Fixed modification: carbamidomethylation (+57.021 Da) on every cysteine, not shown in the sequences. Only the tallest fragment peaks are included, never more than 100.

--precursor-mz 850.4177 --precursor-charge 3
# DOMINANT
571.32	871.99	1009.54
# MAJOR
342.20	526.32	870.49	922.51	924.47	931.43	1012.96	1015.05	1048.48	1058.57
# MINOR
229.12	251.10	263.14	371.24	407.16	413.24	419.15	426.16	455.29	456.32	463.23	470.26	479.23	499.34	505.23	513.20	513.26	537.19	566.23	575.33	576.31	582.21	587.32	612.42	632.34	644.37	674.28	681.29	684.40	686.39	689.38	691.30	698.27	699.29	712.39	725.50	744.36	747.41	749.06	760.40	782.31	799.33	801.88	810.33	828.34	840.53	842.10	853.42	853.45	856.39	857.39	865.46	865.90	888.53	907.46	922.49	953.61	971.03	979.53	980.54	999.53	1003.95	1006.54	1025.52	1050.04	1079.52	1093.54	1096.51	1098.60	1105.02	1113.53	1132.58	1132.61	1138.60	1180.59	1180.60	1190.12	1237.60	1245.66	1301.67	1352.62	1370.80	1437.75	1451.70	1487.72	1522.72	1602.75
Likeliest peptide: DIILAYMQNGEYLTPDHGFPVR
Probability correct: 0.99
Lower-ranked matches: none
PTMs: none
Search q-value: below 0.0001
Measured neutral mass: 2548.231 Da
Order not shown by the fragments: D1-I2, M7-N9, G10-E11, P15-D16, G18-F19, P20-R22
Marked peaks: y3 371.24 | y5 575.33 | y6 712.39 | y8 924.47 | y9 1025.52 | y9++ 513.26 | y10 1138.60 | y11 1301.67 | y13 1487.72 | y13++ 744.36 | b2 229.12 | b3 342.20 | b4 455.29 | b5 526.32 | b6 689.38 | y17-NH3++ 1003.95

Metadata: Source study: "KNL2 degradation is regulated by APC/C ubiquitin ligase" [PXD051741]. The sample was obtained from Arabidopsis thaliana. Conditions of this sample: extract: IgG bead affinity purification, in-gel tryptic digest. Digestion: trypsin. Note that the instrument was maXis.